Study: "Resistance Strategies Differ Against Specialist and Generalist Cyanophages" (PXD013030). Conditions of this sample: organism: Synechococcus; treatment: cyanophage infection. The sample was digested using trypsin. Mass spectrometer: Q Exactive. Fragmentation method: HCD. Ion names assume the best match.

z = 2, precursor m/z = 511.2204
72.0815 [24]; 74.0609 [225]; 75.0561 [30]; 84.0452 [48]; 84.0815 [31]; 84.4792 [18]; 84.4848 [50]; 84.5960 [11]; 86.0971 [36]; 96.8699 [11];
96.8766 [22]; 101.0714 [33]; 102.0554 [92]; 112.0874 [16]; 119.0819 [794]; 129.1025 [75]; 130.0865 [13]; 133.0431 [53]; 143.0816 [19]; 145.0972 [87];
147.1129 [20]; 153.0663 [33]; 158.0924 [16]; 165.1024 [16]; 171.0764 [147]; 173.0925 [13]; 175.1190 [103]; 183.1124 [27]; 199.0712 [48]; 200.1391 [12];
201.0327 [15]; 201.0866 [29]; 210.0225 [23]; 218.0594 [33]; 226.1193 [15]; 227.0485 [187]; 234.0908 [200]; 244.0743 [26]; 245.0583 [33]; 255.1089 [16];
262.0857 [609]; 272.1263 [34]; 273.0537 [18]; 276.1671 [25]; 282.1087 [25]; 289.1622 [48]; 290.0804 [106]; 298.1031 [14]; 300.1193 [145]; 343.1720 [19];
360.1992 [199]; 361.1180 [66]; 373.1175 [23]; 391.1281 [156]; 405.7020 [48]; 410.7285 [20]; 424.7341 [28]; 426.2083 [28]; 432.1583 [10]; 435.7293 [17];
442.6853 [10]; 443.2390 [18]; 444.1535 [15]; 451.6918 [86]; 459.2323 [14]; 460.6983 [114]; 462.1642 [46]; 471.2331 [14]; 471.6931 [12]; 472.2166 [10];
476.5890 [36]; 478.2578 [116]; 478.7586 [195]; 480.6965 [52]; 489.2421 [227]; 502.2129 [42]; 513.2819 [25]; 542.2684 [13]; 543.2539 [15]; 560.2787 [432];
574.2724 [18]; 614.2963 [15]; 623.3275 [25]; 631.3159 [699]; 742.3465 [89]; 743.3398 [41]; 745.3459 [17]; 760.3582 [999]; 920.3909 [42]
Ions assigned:
| m/z | ion |
|---|---|
| 175.1190 | y1 |
| 289.1622 | y2 |
| 360.1992 | y3 |
| 489.2421 | y4 |
| 560.2787 | y5 |
| 631.3159 | y6 |
| 760.3582 | y7 |
| 920.3909 | y8 |
| 460.6983 | y8 2+ |
| 262.0857 | b2 |
| 391.1281 | b3 |
| 462.1642 | b4 |
| 158.0924 | y1-NH3 |
| 343.1720 | y3-NH3 |
| 471.2331 | y4-H2O |
| 472.2166 | y4-NH3 |
| 542.2684 | y5-H2O |
| 543.2539 | y5-NH3 |
| 272.1263 | y5-NH3 2+ |
| 742.3465 | y7-H2O |
| 451.6918 | y8-H2O 2+ |
| 244.0743 | b2-H2O |
| 373.1175 | b3-H2O |
| 444.1535 | b4-H2O |
| 74.0609 | a1 |
| 234.0908 | a2 |
| 502.2129 | p-H2O 2+ |
| 143.0816 | AA internal |
| 173.0925 | EA-CO internal |
| 201.0866 | EA internal |
| 290.0804 | C(cam)E internal |
| 361.1180 | C(cam)EA internal |
| 432.1583 | C(cam)EAA internal |
| 84.0452 | imm(E-H2O) |
| 102.0554 | imm(E) |
| 112.0874 | imm(R-NH3) |
| 133.0431 | imm(C(cam)) |
Likeliest peptide: TC(cam)EAAEANR
Posterior probability: 99%
Elemental formula: C38H64N14O17S | Theoretical neutral mass: 1020.4295 Da | Share of listed intensity explained: 64% | Measured neutral mass: 1020.426 Da